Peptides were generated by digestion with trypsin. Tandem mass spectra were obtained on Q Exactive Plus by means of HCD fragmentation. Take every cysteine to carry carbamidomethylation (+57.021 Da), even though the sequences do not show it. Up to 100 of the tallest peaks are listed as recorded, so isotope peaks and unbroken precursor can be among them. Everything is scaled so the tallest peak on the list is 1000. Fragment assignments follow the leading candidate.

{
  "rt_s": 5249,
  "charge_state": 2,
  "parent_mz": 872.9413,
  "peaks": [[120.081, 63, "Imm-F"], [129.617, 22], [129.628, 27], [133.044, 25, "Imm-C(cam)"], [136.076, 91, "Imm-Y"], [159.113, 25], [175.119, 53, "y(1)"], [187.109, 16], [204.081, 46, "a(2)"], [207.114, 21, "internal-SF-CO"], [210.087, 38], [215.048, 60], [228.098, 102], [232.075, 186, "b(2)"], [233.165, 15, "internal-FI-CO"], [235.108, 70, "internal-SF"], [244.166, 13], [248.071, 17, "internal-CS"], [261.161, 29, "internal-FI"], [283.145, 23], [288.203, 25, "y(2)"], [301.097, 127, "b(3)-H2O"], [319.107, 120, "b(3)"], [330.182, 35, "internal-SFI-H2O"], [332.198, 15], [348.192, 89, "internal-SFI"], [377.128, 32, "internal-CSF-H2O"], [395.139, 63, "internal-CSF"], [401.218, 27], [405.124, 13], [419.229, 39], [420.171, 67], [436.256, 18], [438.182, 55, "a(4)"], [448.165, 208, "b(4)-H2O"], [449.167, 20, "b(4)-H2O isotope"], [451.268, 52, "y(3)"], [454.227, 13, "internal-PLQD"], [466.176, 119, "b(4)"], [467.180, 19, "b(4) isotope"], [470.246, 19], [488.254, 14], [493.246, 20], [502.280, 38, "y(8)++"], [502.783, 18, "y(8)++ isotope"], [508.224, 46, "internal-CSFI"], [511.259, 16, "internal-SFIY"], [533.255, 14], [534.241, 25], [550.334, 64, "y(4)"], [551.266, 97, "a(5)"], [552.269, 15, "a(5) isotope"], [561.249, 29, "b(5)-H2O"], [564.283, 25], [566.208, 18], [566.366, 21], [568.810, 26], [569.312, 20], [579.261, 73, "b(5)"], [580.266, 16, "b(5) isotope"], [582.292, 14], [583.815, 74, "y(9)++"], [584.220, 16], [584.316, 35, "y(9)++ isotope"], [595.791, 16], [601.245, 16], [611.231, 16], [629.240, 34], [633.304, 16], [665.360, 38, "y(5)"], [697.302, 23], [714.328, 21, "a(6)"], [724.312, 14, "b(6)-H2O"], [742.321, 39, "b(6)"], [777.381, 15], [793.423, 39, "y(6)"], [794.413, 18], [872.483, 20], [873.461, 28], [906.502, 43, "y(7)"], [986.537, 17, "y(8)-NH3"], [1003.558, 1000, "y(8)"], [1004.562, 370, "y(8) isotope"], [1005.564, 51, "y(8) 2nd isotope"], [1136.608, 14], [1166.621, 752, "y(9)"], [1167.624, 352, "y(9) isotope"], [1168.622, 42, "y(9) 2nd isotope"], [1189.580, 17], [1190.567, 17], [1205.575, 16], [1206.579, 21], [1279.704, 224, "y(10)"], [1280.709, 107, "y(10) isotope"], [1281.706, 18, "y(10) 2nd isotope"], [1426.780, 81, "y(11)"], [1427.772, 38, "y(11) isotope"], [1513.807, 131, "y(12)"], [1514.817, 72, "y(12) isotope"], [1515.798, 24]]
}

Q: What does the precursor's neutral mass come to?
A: A neutral mass of 1743.868 Da follows from (m/z − 1.00728) × 2.

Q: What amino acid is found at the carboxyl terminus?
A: The residue is arginine (R).

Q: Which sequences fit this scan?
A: ACSFIYPLQDVYIR - high, 99%

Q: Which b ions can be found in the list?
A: b2, b3, b4, b5 and b6.

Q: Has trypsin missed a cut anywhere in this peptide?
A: None.